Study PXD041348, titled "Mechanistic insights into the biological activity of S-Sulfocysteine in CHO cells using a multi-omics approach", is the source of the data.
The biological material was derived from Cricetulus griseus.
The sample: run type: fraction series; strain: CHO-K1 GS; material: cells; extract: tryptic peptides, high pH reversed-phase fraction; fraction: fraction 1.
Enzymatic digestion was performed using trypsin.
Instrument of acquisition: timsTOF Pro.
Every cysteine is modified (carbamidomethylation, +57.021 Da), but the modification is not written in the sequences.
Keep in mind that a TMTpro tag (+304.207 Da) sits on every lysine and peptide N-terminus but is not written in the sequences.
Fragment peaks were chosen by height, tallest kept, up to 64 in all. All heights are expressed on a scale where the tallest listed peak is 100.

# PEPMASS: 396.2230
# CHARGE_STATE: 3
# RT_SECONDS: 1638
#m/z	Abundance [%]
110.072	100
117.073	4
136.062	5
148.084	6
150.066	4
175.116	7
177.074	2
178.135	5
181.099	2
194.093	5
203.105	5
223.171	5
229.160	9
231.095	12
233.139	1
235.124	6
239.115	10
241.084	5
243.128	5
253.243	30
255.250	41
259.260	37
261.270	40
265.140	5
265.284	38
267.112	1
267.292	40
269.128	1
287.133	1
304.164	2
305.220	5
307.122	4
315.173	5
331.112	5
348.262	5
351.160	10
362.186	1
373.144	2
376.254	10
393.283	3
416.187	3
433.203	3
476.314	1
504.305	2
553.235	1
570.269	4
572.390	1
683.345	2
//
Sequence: AQLHEER
P(correct): 0.98
Modified residues: only the fixed ones | Calculated mass: 1185.6427 Da | Mass error: +3.8 ppm | Share of listed intensity explained: 28% | Backbone bonds with an ion: 6 of 6 | Neutral mass: 1185.647 Da | Stretches of unproven order: none
Interpreted peaks:
- 175.12: y1
- 304.16: y2
- 433.20: y3
- 570.27: y4
- 683.35: y5
- 376.25: b1
- 504.31: b2
- 287.13: y2-17
- 553.24: y4-17
- 348.26: a1
- 476.31: a2
- 110.07: Imm-H